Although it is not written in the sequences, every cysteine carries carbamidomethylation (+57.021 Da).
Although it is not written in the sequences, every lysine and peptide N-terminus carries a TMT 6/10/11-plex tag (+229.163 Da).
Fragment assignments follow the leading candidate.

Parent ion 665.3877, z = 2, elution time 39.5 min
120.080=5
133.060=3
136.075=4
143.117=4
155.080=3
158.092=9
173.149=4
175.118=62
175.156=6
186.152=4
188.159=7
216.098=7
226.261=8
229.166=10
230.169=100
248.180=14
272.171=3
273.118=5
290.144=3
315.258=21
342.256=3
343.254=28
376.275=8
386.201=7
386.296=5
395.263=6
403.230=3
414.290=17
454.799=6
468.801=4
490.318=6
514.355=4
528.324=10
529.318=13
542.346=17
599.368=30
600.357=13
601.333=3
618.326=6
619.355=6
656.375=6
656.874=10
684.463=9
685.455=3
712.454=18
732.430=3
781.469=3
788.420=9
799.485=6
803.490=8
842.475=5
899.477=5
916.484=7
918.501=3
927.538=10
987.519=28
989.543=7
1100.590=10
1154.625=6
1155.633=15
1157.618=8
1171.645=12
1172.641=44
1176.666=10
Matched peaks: y1 (175.118), y2 (290.144), y3 (403.230), y5 (618.326), y7 (788.420), y8 (916.484), y9 (987.519), b1 (343.254), b2 (414.290), b3 (542.346), b4 (599.368), b5 (712.454), b6 (799.485), b7 (927.538), y1-NH3 (158.092), y2-NH3 (273.118), y3-NH3 (386.201), b6-H2O (781.469), a1 (315.258), a2 (386.296), a3 (514.355), a5 (684.463), p-H2O(2+) (656.375), p-NH3(2+) (656.874), internal-SQ (216.098), tag ion (230.169)
Likeliest peptide: LAQGISQLDR (almost certain, 99%)
Modified residues: only the fixed ones | Formula: C54[13C]4H101N16[15N]O18 | Calculated monoisotopic mass: 1328.7615 Da | Cleavages seen: 9 of 9 | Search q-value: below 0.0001 | Protein: Conserved oligomeric Golgi complex subunit 5 (COG5, Q9UP83) | Neutral mass: 1328.761 Da | Order taken from the database: none

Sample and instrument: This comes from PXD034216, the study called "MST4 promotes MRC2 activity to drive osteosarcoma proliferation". organism=Homo sapiens. Conditions of this sample: strain: SaOS-2; material: osteosarcoma cells; tmt mix: MST4 overexpression and empty vector control, three replicates each. Digestion enzyme: trypsin. Fragmentation was carried out by HCD, with Orbitrap Fusion as the instrument.